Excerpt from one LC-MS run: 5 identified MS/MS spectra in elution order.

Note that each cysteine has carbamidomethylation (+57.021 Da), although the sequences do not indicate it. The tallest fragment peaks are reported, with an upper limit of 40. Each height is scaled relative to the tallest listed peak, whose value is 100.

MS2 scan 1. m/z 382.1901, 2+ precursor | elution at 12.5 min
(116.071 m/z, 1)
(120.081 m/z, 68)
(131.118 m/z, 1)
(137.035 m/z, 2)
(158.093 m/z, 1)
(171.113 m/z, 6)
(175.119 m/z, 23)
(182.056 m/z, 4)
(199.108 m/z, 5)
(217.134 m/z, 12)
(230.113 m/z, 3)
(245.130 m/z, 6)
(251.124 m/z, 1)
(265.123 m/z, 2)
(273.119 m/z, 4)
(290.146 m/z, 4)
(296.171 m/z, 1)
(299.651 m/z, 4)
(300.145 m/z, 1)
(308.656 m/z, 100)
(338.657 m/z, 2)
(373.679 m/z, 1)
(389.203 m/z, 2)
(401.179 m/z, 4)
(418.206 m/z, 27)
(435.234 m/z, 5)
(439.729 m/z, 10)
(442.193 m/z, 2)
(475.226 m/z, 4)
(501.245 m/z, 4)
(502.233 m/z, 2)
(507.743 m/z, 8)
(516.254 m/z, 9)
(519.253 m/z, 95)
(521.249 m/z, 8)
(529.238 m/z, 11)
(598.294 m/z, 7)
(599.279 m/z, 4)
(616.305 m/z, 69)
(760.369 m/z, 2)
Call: FPTQDR - very high
PTMs: none
Elemental formula: C33H50N10O11
Protein match: Zinc finger protein 408 (ZNF408, Q9H9D4)
Location: 239-244
Precursor neutral mass: 762.366 Da
Residues the ladder does not order: none
Assignments: 120.081 imm. F | 158.093 y(1)-NH3 | 171.113 int(PT-CO) | 175.119 y(1) | 199.108 int(PT) | 217.134 a(2) | 230.113 int(TQ) | 245.130 b(2) | 251.124 y(4)-H2O 2+ | 273.119 y(2)-NH3 | 290.146 y(2) | 299.651 y(5)-H2O 2+ | 300.145 y(5)-NH3 2+ | 308.656 y(5) 2+ | 373.679 parent-NH3 2+ | 401.179 y(3)-NH3 | 418.206 y(3) | 442.193 int(PTQD) | 501.245 y(4)-H2O | 519.253 y(4) | 598.294 y(5)-H2O | 599.279 y(5)-NH3 | 616.305 y(5)

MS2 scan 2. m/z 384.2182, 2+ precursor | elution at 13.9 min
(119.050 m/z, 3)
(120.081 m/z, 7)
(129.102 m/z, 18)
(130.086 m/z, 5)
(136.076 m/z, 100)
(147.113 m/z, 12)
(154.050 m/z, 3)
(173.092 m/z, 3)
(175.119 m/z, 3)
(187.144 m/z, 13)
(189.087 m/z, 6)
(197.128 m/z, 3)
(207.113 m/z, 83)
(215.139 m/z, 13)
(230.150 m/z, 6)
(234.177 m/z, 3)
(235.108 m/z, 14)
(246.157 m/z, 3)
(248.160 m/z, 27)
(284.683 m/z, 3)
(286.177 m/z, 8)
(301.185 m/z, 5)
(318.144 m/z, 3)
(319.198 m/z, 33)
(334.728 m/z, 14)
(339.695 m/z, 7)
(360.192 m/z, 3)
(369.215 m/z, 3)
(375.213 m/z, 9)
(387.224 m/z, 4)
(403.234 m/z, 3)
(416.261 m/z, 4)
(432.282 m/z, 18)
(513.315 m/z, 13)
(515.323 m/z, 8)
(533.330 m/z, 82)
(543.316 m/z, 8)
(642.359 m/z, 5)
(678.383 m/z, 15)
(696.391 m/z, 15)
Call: AYTLATK - very high
PTMs: none
Elemental formula: C35H58N8O11
Protein match: Zinc finger protein 408 (ZNF408, Q9H9D4)
Location: 587-593
Precursor neutral mass: 766.422 Da
Residues the ladder does not order: none
Assignments: 129.102 y(1)-H2O | 130.086 y(1)-NH3 | 136.076 imm. Y | 147.113 y(1) | 173.092 int(AT) | 187.144 int(TL-CO) | 197.128 int(TL-H2O) | 207.113 a(2) | 215.139 int(TL) | 230.150 y(2)-H2O | 235.108 b(2) | 248.160 y(2) | 286.177 int(TLA) | 301.185 y(3)-H2O | 318.144 b(3)-H2O | 319.198 y(3) | 339.695 y(6)-H2O 2+ | 375.213 parent-H2O 2+ | 387.224 int(TLAT) | 432.282 y(4) | 515.323 y(5)-H2O | 533.330 y(5) | 678.383 y(6)-H2O | 696.391 y(6)

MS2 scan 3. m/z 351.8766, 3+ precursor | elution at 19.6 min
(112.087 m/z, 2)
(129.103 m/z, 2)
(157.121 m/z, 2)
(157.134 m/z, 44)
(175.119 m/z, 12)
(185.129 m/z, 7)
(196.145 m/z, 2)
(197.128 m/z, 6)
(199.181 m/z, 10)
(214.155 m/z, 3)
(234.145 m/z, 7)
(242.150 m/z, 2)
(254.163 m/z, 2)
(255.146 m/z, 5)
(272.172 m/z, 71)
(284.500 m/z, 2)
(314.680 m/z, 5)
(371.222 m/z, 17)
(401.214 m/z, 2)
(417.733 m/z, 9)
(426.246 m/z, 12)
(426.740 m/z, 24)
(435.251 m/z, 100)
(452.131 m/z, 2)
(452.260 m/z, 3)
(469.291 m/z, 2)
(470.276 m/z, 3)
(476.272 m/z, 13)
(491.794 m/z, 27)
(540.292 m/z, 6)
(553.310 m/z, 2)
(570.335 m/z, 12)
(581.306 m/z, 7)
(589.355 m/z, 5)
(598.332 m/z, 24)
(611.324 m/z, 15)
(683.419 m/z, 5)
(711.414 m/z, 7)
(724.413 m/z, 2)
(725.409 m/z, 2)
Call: ALQLAREPR - very high
PTMs: none
Elemental formula: C45H80N16O13
Protein match: Zinc finger protein 408 (ZNF408, Q9H9D4)
Location: 14-22
Precursor neutral mass: 1052.608 Da
Residues the ladder does not order: A5-R6
Assignments: 112.087 imm. R-NH3 | 157.134 a(2) | 175.119 y(1) | 185.129 b(2) | 214.155 int(LQ-CO) | 242.150 int(LQ) | 254.163 y(2)-H2O | 255.146 y(2)-NH3 | 272.172 y(2) | 314.680 y(5) 2+ | 371.222 y(6) 2+ | 401.214 y(3) | 426.246 y(7)-H2O 2+ | 426.740 y(7)-NH3 2+ | 435.251 y(7) 2+ | 469.291 int(QLAR) | 470.276 int(LARE) | 491.794 y(8) 2+ | 540.292 y(4)-NH3 | 611.324 y(5)-NH3 | 724.413 y(6)-NH3

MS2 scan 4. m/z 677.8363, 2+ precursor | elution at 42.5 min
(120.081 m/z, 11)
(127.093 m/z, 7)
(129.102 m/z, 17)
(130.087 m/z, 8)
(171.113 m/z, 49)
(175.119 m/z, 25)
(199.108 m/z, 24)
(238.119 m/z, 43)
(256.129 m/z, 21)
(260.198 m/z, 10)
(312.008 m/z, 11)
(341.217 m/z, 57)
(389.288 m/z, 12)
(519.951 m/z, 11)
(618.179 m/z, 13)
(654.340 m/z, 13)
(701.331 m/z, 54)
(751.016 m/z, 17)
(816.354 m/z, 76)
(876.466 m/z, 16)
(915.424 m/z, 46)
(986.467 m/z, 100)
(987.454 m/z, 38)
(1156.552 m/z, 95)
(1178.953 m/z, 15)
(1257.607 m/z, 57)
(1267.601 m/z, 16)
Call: PTGLAVDYFSER - very high
PTMs: none
Elemental formula: C61H91N15O20
Protein match: Low-density lipoprotein receptor-related protein 1B (LRP1B, Q9NZR2)
Location: 4073-4084
Precursor neutral mass: 1353.658 Da
Residues the ladder does not order: Y8-E11
Assignments: 120.081 imm. F | 171.113 a(2) | 175.119 y(1) | 199.108 b(2) | 238.119 b(3)-H2O | 256.129 b(3) | 341.217 int(GLAV) | 654.340 b(7) | 701.331 y(5) | 816.354 y(6) | 915.424 y(7) | 986.467 y(8) | 1156.552 y(10) | 1257.607 y(11)

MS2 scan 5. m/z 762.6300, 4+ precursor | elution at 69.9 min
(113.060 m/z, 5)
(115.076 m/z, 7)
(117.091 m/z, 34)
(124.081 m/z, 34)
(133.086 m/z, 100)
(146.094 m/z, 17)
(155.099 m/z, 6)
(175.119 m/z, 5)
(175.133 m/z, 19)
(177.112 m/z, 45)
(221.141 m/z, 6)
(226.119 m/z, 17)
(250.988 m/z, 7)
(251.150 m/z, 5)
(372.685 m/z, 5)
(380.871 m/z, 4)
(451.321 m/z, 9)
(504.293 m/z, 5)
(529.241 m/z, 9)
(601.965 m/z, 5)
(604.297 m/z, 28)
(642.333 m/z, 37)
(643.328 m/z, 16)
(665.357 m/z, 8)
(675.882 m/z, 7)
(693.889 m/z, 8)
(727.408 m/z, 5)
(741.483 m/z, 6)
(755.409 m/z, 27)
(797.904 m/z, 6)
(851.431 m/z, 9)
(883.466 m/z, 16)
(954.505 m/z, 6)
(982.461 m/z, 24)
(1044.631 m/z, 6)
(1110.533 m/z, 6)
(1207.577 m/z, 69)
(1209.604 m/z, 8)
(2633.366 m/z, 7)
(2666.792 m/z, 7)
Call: HLDYLIQATNETNVNIPQMADTLFER with an M+1 precursor - high
PTMs: none
Elemental formula: C133H208N36O44S
Protein match: Clathrin coat assembly protein AP180 (SNAP91, O60641)
Location: 41-66
Precursor neutral mass: 3046.491 Da (M+1 peak)
Residues the ladder does not order: H1-L2, D3-Y4, T9-I16, A20-D21, T22-L23, F24-E25
Assignments: 175.119 y(1) | 226.119 y(3) 2+ | 251.150 b(2) | 529.241 b(4) | 604.297 y(10) 2+ | 642.333 b(5) | 665.357 y(5) | 755.409 b(6) | 797.904 b(14)-H2O 2+ | 851.431 y(7) | 883.466 b(7) | 954.505 b(8) | 982.461 y(8) | 1110.533 y(9) | 1207.577 y(10)

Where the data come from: Organism(s): Homo sapiens. The peptides come from proteins digested with trypsin. Fragmentation = HCD.